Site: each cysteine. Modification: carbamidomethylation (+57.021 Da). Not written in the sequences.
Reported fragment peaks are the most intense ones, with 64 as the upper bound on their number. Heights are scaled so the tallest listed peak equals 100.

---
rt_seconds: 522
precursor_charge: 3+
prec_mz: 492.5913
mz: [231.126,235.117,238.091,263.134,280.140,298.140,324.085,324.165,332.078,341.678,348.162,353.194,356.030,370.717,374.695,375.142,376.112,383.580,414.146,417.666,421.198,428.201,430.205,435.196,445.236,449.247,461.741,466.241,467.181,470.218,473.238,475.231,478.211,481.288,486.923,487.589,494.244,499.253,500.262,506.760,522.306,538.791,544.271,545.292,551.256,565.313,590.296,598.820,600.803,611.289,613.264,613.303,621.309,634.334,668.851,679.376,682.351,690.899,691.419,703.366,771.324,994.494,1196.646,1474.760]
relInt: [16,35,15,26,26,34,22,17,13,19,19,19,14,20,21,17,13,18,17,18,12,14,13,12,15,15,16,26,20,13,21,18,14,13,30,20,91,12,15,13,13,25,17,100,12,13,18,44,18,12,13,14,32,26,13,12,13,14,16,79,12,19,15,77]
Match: AAHALDSKHPEATK (0.90)
Elemental formula: C63H102N20O21
Calculated monoisotopic mass: 1474.7528 Da
Precursor mass error: -0.5 ppm
Protein: Acyl-CoA dehydrogenase, short-chain specific (CCNA_01412, A0A0H3C6G8)
Taxon: Caulobacter vibrioides
Observed mass: 1474.752 Da
Order not fixed by the main ion series: A4-L5, S7-K8, P10-K14
Ions assigned:
545.292 y(5)
598.820 y(11)++
298.140 internal PEA
486.923 parent-NH3+++
280.140 b(3)
466.241 b(9)++
341.678 y(6)++
994.494 y(9)-H2O
353.194 internal SKH
590.296 y(11)-NH3++
445.236 y(12)+++
1196.646 y(11)
449.247 y(8)++
682.351 y(6)
506.760 y(9)++

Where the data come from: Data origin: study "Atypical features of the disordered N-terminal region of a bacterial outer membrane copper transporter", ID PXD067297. organism=Caulobacter vibrioides NA1000. Recorded for this sample: strain: NA1000; medium: PYE. Digested with trypsin. MS instrument: timsTOF Pro.